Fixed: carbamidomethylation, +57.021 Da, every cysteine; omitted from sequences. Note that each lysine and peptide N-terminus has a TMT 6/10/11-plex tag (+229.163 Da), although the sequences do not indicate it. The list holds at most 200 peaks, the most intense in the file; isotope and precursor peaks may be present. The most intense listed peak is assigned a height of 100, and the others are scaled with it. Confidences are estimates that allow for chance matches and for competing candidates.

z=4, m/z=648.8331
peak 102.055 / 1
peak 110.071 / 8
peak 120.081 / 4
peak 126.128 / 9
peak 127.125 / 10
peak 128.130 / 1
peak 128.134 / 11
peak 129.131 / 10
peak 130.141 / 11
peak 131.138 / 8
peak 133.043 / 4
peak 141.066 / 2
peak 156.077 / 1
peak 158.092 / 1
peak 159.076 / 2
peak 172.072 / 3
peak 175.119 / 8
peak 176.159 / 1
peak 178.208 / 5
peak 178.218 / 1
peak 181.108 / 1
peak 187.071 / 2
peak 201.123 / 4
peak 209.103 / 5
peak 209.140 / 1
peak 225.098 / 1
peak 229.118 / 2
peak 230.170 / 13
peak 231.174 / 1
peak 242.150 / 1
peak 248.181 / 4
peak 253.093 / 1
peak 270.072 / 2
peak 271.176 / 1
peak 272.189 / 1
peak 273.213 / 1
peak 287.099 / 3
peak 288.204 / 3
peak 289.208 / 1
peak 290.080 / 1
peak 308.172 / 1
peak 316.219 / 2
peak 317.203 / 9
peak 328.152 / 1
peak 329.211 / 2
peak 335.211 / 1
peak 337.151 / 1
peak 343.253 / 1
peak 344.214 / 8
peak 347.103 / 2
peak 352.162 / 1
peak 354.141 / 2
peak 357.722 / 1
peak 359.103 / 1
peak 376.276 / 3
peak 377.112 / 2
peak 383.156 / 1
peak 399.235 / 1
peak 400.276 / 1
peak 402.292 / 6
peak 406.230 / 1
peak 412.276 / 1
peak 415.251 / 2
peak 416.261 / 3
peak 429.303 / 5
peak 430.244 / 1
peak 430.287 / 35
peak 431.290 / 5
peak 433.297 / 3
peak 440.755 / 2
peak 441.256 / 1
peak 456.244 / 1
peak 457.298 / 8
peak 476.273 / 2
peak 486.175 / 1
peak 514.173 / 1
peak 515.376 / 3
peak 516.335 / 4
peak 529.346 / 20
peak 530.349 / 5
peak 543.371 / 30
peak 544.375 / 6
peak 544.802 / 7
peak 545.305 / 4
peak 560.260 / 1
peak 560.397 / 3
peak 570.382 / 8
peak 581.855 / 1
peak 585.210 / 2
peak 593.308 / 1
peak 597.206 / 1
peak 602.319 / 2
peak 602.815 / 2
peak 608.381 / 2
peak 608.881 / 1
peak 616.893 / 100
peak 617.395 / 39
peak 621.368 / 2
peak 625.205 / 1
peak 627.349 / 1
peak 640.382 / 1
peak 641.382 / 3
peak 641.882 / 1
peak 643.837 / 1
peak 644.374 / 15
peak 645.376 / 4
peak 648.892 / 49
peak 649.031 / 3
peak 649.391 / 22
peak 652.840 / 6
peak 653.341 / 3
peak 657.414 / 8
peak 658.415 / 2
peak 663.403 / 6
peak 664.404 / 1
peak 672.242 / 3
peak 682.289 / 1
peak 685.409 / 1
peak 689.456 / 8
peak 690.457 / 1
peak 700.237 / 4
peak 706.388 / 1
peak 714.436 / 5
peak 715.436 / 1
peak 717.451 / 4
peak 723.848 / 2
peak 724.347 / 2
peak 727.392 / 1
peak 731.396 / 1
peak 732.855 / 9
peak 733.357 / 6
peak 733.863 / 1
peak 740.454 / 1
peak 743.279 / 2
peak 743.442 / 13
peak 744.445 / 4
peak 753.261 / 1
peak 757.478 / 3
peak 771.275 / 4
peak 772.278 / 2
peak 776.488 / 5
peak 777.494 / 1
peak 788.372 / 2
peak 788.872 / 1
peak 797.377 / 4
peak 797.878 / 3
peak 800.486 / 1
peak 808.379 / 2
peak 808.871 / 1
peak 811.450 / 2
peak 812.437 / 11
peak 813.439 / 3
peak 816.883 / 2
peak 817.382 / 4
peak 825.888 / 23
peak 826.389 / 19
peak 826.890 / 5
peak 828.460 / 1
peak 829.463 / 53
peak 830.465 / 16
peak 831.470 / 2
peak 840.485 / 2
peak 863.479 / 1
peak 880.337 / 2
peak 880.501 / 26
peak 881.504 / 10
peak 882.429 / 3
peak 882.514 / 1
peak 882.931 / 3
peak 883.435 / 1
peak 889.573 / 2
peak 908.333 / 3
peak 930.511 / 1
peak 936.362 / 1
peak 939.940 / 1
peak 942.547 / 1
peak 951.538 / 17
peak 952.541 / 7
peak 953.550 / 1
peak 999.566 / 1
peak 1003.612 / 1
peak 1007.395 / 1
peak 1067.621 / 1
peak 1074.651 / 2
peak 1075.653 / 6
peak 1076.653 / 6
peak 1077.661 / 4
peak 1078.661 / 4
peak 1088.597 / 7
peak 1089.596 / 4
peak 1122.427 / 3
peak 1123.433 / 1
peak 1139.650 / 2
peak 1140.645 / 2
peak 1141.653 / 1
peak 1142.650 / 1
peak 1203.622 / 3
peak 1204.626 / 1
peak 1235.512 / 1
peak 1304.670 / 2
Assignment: SLLNGDIGECTDHAHVDLQLR (confidence 0.99)
Mods: only the fixed ones; Formula: C106[13C]4H179N32[15N]O37S; Intensity explained: 59%; Bond coverage: 20 of 20; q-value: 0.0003; Source protein: Cystatin kininogen-type domain-containing protein (KNG1, A0ABI7ZEX4); Location: 220-240; Precursor neutral mass: 2591.303 Da
Fragment annotation: 175.119 [y1], 288.204 [y2], 416.261 [y3], 529.346 [y4], 644.374 [y5], 743.442 [y6], 880.501 [y7], 440.755 [y7^2], 951.538 [y8], 476.273 [y8^2], 1088.597 [y9], 544.802 [y9^2], 1203.622 [y10], 602.319 [y10^2], 1304.670 [y11], 652.840 [y11^2], 732.855 [y12^2], 797.377 [y13^2], 825.888 [y14^2], 882.429 [y15^2], 939.940 [y16^2], 317.203 [b1], 430.287 [b2], 543.371 [b3], 657.414 [b4], 714.436 [b5], 829.463 [b6], 942.547 [b7], 999.566 [b8], 158.092 [y1-NH3], 271.176 [y2-NH3], 399.235 [y3-NH3], 627.349 [y5-NH3], 863.479 [y7-NH3], 593.308 [y10-H2O^2], 643.837 [y11-H2O^2], 723.848 [y12-H2O^2], 724.347 [y12-NH3^2], 788.372 [y13-H2O^2], 816.883 [y14-H2O^2], 412.276 [b2-H2O], 640.382 [b4-NH3], 811.450 [b6-H2O], 812.437 [b6-NH3], 402.292 [a2], 515.376 [a3], 159.076 [internal GE-CO], 172.072 [internal NG], 181.108 [internal HA-CO], 187.071 [internal GE], 201.123 [internal DI-CO], 209.103 [internal HA], 225.098 [internal DH-CO], 229.118 [internal DI], 242.150 [internal LQ], 253.093 [internal DH], 287.099 [internal NGD], 290.080 [internal EC], 308.172 [internal AHV], 347.103 [internal GEC], 352.162 [internal HVD], 354.141 [internal TDH], 359.103 [internal CTD-H2O], 377.112 [internal CTD], 456.244 [internal VDLQ], 514.173 [internal CTDH], 102.055 [imm. E], 110.071 [imm. H], 133.043 [imm. C(cam)], 230.170 [cleaved tag], 126.128 [reporter], 127.125 [reporter], 128.130 [reporter], 128.134 [reporter], 129.131 [reporter], 130.141 [reporter], 131.138 [reporter], 231.174 [cleaved tag+i], 289.208 [y2+i], 431.290 [b2+i], 441.256 [y7^2+i], 530.349 [y4+i], 544.375 [b3+i], 545.305 [y9^2+i], 602.815 [y10^2+i], 645.376 [y5+i], 653.341 [y11^2+i], 658.415 [b4+i], 715.436 [b5+i], 733.357 [y12^2+i], 733.863 [y12^2+2i], 744.445 [y6+i], 788.872 [y13-H2O^2+i], 797.878 [y13^2+i], 813.439 [b6-NH3+i], 817.382 [y14-H2O^2+i], 826.389 [y14^2+i], 826.890 [y14^2+2i], 830.465 [b6+i], 831.470 [b6+2i], 881.504 [y7+i], 882.514 [y7+2i], 882.931 [y15^2+i], 883.435 [y15^2+2i], 952.541 [y8+i], 953.550 [y8+2i], 1089.596 [y9+i], 1204.626 [y10+i]

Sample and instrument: Species: Felis catus. Proteins were proteolysed with trypsin. Instrument used: Orbitrap Fusion Lumos.